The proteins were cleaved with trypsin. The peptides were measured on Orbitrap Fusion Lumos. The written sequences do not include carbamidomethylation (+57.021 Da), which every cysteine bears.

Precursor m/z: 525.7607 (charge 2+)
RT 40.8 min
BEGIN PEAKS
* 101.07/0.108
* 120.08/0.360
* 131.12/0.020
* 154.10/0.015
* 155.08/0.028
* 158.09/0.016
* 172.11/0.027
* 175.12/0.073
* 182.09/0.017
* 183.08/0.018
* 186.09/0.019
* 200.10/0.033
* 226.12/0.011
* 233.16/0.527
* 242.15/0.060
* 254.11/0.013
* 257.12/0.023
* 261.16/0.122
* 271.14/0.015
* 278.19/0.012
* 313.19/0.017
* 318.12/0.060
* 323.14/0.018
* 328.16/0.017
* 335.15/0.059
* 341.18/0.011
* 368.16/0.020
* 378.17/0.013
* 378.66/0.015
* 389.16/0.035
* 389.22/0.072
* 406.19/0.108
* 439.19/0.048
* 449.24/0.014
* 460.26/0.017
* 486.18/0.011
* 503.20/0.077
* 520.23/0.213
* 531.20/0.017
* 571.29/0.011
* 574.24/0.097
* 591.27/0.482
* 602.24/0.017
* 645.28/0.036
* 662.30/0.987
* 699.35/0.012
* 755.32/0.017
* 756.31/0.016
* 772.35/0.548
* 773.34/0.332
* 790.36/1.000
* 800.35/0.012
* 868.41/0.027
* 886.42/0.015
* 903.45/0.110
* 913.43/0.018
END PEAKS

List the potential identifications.
FLQAANACR
Confidence: 0.99

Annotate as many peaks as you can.
  120.08 imm F
  158.09 y1-NH3
  172.11 QA-CO internal
  175.12 y1
  186.09 AN internal
  200.10 QA internal
  233.16 a2
  242.15 LQ internal
  257.12 AAN internal
  261.16 b2
  271.14 QAA internal
  313.19 LQA internal
  318.12 y2-NH3
  328.16 AANA internal
  335.15 y2
  389.16 y3-NH3
  389.22 b3
  406.19 y3
  460.26 b4
  503.20 y4-NH3
  520.23 y4
  574.24 y5-NH3
  591.27 y5
  645.28 y6-NH3
  662.30 y6
  699.35 b7-NH3
  773.34 y7-NH3
  790.36 y7
  886.42 y8-NH3
  903.45 y8

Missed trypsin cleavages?
It has none.

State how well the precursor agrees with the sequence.
Theoretical m/z 525.7611; mass error -0.8 ppm.

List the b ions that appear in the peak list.
b2, b3 and b4.